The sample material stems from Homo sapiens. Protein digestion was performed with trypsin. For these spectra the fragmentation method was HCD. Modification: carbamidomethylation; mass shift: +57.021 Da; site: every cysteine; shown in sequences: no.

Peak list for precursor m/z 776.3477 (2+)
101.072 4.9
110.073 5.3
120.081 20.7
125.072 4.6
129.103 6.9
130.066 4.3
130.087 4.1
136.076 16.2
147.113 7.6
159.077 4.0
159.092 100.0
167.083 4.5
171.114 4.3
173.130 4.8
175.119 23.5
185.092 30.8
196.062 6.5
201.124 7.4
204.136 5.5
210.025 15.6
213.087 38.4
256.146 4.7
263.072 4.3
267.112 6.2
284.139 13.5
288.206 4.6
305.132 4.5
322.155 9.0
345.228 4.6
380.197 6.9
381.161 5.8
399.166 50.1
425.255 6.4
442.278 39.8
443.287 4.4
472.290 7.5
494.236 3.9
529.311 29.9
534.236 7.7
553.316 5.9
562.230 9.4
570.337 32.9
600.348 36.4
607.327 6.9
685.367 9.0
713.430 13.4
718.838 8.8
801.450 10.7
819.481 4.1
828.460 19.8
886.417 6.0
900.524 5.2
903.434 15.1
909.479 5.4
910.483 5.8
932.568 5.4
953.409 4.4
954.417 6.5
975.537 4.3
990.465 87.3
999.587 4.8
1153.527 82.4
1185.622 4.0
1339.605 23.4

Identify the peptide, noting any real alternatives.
{"DPWYSW(+31.99)DQPGLR": "very likely, 90%"}

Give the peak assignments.
Imm-W = 159.092, y8+ = 990.465, y9+ = 1153.527, b3+ = 399.166, y4+ = 442.278, b2+ = 213.087, y5+ = 570.337, a2+ = 185.092, y1+ = 175.119, y10+ = 1339.605, Imm-Y = 136.076, y7+ = 903.434, internal PW = 284.139, b4+ = 562.230, y6+ = 685.367, y11++ = 718.838, a4+ = 534.236, y4-NH3+ = 425.255, y7-NH3+ = 886.417, y5-NH3+ = 553.316, b3-H2O+ = 381.161, Imm-Q = 101.072, internal PW-CO = 256.146, y2+ = 288.206, y3+ = 345.228, internal GL = 171.114

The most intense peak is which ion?
Ion: Imm-W. m/z: 159.092. Corresponds to the immonium ion of tryptophan.

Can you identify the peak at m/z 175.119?
m/z 175.119: y1+, the last residue (R), charge 1+.

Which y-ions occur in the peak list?
y1, y2, y3, y4, y5, y6, y7, y8, y9, y10 and y11.